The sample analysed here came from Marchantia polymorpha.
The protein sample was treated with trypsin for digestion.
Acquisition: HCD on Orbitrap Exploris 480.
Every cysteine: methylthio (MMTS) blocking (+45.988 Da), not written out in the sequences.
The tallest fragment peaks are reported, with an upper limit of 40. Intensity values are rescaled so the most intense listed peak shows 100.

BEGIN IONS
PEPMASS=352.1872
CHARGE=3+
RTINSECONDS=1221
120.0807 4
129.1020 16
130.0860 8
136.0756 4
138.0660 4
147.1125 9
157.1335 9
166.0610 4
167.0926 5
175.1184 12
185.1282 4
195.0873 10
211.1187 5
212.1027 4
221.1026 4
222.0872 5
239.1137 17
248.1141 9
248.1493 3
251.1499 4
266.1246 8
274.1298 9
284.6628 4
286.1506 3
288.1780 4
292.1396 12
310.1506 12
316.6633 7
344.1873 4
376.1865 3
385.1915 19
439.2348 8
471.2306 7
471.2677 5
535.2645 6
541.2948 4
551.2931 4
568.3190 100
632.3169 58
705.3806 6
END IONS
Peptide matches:
  IATHPNVM[Oxidation]R | secure, 99%
Modifications: oxidation on M8 | Molecular formula: C44H75N15O13S | Precursor mass error: +0.8 ppm | Share of listed intensity explained: 63% | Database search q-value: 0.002 | Protein match: RNA cytidine acetyltransferase (AXG93_4324s1040, A0A176VZV0) | Species: Marchantia polymorpha
Fragment matches:
a2: 157.1335
y1: 175.1184
b2: 185.1282
y5-CH4SO²⁺: 284.6628
internal ATH-H2O: 292.1396
internal ATH: 310.1506
y5²⁺: 316.6633
y6²⁺: 385.1915
y8-CH4SO²⁺: 439.2348
y8²⁺: 471.2306
y4-CH4SO: 471.2677
y4: 535.2645
y5-CH4SO: 568.3190
y5: 632.3169
y6-CH4SO: 705.3806